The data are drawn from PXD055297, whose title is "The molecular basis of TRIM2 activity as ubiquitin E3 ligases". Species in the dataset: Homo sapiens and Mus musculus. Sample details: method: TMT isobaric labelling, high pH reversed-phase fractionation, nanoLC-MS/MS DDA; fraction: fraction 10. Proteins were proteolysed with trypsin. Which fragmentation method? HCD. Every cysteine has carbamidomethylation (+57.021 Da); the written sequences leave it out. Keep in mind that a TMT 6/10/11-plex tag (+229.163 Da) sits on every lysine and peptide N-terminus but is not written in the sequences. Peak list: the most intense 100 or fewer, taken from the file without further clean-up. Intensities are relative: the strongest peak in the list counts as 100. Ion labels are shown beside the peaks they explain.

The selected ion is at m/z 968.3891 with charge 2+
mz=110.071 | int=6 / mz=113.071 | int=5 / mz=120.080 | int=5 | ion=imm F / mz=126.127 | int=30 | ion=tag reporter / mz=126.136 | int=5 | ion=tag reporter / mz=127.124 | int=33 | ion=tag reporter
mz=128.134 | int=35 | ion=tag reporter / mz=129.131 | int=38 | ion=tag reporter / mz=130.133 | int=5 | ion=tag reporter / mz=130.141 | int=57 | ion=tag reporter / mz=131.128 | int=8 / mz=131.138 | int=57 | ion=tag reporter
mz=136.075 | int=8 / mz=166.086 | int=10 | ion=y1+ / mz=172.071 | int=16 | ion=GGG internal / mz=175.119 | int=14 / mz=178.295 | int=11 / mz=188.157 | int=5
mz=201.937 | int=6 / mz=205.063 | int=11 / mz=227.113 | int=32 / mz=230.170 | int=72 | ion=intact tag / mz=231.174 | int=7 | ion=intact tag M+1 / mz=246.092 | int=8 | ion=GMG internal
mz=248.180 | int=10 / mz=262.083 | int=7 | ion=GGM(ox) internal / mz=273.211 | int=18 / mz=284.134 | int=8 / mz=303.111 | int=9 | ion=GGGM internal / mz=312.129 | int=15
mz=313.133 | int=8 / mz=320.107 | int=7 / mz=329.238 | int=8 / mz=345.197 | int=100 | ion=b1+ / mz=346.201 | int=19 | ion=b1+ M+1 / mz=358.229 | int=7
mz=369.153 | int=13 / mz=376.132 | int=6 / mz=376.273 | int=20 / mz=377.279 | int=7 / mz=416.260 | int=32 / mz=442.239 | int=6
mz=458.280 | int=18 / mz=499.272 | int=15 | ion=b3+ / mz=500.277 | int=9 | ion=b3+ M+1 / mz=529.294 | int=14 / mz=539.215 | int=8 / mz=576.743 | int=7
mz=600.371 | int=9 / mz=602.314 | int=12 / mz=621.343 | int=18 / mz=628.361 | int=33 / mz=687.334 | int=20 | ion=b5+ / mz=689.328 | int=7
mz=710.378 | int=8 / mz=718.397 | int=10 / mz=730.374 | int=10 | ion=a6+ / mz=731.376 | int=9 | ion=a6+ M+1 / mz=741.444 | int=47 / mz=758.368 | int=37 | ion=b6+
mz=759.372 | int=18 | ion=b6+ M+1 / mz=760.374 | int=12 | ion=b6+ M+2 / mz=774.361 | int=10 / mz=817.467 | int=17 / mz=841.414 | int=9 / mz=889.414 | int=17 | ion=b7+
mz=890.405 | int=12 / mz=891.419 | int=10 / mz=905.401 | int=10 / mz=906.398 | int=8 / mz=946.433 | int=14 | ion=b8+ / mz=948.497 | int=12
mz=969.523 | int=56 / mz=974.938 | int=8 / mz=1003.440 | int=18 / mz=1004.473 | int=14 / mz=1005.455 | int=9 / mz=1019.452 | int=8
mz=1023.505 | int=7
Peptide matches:
1. DPGMGAMGGM(ox)GGGM(ox)GGGMF, probability 35%
2. DPGMGAMGGM(ox)GGGMGGGM(ox)F, probability 30%
3. DPGMGAMGGMGGGM(ox)GGGM(ox)F, probability 20%
4. something unlisted, probability 15%
Precursor neutral mass: 1934.764 Da